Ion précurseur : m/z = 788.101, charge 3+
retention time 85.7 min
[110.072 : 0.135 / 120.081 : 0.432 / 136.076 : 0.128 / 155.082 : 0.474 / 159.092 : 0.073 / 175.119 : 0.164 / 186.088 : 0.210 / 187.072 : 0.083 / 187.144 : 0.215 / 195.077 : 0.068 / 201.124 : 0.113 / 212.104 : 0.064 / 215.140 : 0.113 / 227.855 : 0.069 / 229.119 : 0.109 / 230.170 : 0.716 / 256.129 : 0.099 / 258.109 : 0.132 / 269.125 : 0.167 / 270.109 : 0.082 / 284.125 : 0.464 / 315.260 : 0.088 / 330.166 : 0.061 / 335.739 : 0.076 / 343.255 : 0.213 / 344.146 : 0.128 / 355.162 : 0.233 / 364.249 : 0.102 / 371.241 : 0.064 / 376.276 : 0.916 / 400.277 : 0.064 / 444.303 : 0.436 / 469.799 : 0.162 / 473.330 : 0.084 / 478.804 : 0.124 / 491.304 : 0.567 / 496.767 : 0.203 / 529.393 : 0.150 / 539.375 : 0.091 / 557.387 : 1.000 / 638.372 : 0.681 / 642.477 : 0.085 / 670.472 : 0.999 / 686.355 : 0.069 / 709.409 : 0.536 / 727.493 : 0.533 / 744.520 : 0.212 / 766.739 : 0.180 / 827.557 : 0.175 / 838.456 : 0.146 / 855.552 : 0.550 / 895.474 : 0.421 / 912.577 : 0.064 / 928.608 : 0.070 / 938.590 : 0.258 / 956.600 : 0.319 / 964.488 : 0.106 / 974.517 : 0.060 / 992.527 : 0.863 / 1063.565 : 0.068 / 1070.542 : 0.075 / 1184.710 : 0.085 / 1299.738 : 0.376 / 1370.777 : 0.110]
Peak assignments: 376.28 [y1 +K(+229.16)]; 491.30 [y2 +D]; 638.37 [y3 +F]; 709.41 [y4 +A]; 838.46 [y5 +E]; 895.47 [y6 +G]; 992.53 [y7 +P]; 496.77 [y7++]; 1063.57 [y8 +A]; 343.26 [b1 +(+229.16)-L]; 444.30 [b2 +T]; 557.39 [b3 +L]; 670.47 [b4 +L]; 727.49 [b5 +G]; 855.55 [b6 +Q]; 956.60 [b7 +T]; 1184.71 [b9 +LD]; 1299.74 [b10 +D]; 1370.78 [b11 +A]; 974.52 [y7-H2O]; 539.38 [b3-H2O]; 938.59 [b7-H2O]; 315.26 [a1]; 529.39 [a3]; 642.48 [a4]; 827.56 [a6]; 928.61 [a7]; 155.08 [internal PG]; 186.09 [internal GQ]; 187.07 [internal DA]; 187.14 [internal TL-CO]; 201.12 [internal LD-CO]; 215.14 [internal TL]; 229.12 [internal LD]; 258.11 [internal GEA]; 284.13 [internal DAP]; 330.17 [internal TLD]; 344.15 [internal LDD]; 355.16 [internal APGE]; 120.08 [imm F]; 230.17 [cleaved tag]
Peptide: (+229.16)-LTLLGQTLDDAPGEAFDK(+229.16)
Confidence: 99%
Other contenders: n/a
Protein match: Probable tRNA N6-adenosine threonylcarbamoyltransferase, mitochondrial (Tcs4, Q9VWD6)
Species: Drosophila melanogaster
Order not fixed by the main ion series: L8-D9

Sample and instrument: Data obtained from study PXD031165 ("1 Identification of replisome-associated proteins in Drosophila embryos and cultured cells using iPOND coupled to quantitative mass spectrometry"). Material from Drosophila melanogaster was analysed. Experimental condition: extract: iPOND streptavidin pull-down of EdU-labelled nascent chromatin; multiplexed conditions: EdU pulse and thymidine chase replicates. Protein cleavage by trypsin. Spectra were acquired by HCD fragmentation.